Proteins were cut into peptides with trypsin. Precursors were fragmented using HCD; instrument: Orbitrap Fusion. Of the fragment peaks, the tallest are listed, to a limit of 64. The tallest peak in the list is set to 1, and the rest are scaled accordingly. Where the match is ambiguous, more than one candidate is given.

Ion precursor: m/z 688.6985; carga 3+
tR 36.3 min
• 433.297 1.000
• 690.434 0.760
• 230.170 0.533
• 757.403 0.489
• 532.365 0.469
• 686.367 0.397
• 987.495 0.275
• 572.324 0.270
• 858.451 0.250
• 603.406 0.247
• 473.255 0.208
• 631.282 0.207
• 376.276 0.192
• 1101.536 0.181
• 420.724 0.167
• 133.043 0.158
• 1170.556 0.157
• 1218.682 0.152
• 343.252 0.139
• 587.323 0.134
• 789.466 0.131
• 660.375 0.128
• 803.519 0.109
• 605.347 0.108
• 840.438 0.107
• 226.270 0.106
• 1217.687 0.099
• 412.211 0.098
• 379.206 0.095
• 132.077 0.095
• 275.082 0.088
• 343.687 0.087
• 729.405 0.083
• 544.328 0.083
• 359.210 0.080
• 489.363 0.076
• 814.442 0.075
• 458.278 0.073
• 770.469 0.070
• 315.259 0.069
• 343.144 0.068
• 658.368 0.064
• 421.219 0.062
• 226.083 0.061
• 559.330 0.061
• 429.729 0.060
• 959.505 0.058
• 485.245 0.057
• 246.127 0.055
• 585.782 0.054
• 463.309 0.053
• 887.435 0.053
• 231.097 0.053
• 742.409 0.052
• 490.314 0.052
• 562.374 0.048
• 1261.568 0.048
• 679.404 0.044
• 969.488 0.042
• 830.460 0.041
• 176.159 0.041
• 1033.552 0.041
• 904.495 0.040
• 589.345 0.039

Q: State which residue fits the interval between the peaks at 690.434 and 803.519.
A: For a gap of 113.085, the match is leucine or isoleucine (L/I), with residue mass 113.084.

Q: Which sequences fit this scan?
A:
* (+229.16)-ENVNATENC(+57.02)ISAVGK(+229.16), probability 0.99

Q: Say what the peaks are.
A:
  433.297 y2
  690.434 y5
  230.170 whole tag
  757.403 b5
  532.365 y3
  686.367 b4
  987.495 b7
  572.324 b3
  858.451 b6
  603.406 y4
  473.255 b2
  376.276 y1
  1101.536 b8
  133.043 immonium C(cam)
  803.519 y6
  840.438 b6-H2O
  275.082 internal NC(+57.02)
  729.405 a5
  544.328 a3
  359.210 b1
  658.368 a4
  959.505 a7
  231.097 internal TE
  1261.568 b9
  969.488 b7-H2O
  830.460 a6

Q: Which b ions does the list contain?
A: b1, b2, b3, b4, b5, b6, b7, b8 and b9.